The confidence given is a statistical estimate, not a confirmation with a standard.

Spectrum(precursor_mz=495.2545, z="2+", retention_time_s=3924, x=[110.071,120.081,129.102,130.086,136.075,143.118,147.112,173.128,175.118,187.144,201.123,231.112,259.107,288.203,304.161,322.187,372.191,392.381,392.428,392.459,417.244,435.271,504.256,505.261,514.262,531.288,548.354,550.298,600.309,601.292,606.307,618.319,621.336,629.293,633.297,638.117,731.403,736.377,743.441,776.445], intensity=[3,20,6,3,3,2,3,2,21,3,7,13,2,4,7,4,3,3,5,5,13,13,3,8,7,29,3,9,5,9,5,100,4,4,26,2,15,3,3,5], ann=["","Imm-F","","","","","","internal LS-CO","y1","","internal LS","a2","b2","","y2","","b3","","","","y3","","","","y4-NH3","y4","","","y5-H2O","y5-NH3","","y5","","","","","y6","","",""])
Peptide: (pyro)-QFLSNLER - 0.99
Monoisotopic mass: 988.4978 Da
Protein's organism: Schistosoma mansoni
Residues the ladder does not order: Q1-F2
Apparently also in the isolation window: ARFEELNADLFR/3 at m/z 494.26, with 322.187 -> y2; 435.271 -> y3; 504.256 -> b4; 550.298 -> y4; 621.336 -> y5; 633.297 -> b5

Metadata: The material is from Schistosoma mansoni. The sample: material: esophageal fragment of adult worm; time: adult, 45 days after mouse infection. The enzyme used for digestion was trypsin. MS used: Q Exactive HF.